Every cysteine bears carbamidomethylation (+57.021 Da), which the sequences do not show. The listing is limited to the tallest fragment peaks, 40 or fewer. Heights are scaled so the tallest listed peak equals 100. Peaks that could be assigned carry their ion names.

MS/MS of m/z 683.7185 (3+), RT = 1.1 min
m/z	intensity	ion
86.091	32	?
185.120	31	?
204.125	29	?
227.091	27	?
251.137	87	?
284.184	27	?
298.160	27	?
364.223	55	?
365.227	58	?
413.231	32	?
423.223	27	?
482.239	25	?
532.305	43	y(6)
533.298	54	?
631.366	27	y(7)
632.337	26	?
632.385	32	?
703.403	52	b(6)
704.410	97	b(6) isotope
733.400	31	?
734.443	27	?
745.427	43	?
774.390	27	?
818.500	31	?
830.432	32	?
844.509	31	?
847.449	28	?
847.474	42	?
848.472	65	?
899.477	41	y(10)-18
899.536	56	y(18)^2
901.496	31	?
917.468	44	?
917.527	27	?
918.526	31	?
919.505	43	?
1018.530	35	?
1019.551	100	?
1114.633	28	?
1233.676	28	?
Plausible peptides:
  LHLPEILTLTANTVGGTLGK with an M+1 precursor, 30%
  LHLPEILTLTAN[Deamidated]TVGGTLGK, 10%
Precursor neutral mass: 2048.134 Da (M+1 peak)

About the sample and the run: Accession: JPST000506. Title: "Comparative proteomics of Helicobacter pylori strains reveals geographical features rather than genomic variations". The sample: organism: Helicobacter pylori. Peptides were generated by digestion with trypsin.